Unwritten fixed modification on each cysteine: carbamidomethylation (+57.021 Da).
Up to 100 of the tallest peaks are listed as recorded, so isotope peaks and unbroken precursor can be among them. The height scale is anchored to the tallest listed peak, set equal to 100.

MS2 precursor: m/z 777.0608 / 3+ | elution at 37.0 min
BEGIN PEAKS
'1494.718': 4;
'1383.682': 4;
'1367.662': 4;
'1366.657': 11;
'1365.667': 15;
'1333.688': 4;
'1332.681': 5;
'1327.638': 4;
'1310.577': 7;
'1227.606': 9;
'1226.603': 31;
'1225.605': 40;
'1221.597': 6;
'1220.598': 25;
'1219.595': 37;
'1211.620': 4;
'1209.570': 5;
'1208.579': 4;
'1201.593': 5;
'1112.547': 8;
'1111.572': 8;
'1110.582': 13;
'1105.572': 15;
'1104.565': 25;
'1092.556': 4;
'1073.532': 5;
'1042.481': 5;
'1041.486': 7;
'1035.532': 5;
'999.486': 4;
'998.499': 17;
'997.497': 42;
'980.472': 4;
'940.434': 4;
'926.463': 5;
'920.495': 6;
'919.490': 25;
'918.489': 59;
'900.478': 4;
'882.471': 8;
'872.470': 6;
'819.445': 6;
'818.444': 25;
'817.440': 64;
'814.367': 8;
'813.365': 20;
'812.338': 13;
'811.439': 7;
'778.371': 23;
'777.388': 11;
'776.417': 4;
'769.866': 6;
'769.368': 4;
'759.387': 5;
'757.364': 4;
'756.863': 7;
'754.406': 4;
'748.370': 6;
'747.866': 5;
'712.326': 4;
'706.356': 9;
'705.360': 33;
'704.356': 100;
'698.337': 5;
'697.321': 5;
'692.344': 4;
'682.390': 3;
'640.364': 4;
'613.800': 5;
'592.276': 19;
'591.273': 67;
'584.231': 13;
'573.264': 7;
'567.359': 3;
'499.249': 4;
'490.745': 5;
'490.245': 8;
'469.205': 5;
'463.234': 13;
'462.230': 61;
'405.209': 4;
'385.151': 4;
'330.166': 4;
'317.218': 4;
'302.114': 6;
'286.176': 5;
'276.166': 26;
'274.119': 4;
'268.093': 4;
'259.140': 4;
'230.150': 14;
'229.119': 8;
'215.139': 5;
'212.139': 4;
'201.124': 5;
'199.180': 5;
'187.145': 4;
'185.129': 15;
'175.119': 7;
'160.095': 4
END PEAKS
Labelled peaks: 175.12 = y(1) +R | 276.17 = y(2) +T | 405.21 = y(3) +E | 462.23 = y(4) +G | 591.27 = y(5) +E | 704.36 = y(6) +L | 817.44 = y(7) +L | 918.49 = y(8) +T | 1104.57 = y(9) +W | 1219.60 = y(10) +D | 1332.68 = y(11) +I | 185.13 = b(2) +AL | 286.18 = b(3) +T | 640.36 = b(6) +KPE | 754.41 = b(7) +N | 882.47 = b(8) +Q | 997.50 = b(9) +D | 499.25 = b(9)^2 | 1110.58 = b(10) +I | 1225.61 = b(11) +D | 756.86 = b(13)^2 +WT | 259.14 = y(2)-NH3 | 573.26 = y(5)-H2O | 900.48 = y(8)-H2O | 1201.59 = y(10)-H2O | 980.47 = b(9)-NH3 | 490.25 = b(9)-H2O^2 | 1208.58 = b(11)-NH3 | 1494.72 = b(13)-H2O | 747.87 = b(13)-H2O^2 | 187.15 = LT-CO internal | 201.12 = DI-CO internal | 212.14 = TK-H2O internal | 215.14 = LT internal | 229.12 = DI internal | 230.15 = TK internal | 274.12 = DW-CO internal | 302.11 = DW internal | 469.21 = PENQ internal | 584.23 = PENQD internal | 463.23 = y(4) iso1 | 490.75 = b(9)-H2O^2 iso1 | 592.28 = y(5) iso1 | 705.36 = y(6) iso1 | 748.37 = b(13)-H2O^2 iso1 | 757.36 = b(13)^2 iso1 | 818.44 = y(7) iso1 | 819.45 = y(7) iso2 | 919.49 = y(8) iso1 | 920.50 = y(8) iso2 | 998.50 = b(9) iso1 | 1105.57 = y(9) iso1 | 1220.60 = y(10) iso1 | 1221.60 = y(10) iso2 | 1226.60 = b(11) iso1 | 1227.61 = b(11) iso2 | 1333.69 = y(11) iso1
Best candidate: ALTKPENQDIDWTLLEGETR, 99%
Mods: none
Matched intensity: 77%
Taxon: Homo sapiens
Observed mass: 2328.161 Da
Order not shown by the fragments: A1-L2, K4-E6

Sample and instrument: organism=Homo sapiens. Sample conditions: run type: fraction series; strain: MHCC97H; material: cells; health: hepatocellular carcinoma; method: Q Exactive, data-dependent LC-MS/MS; fraction: fraction 3. MS2 fragmentation method: HCD.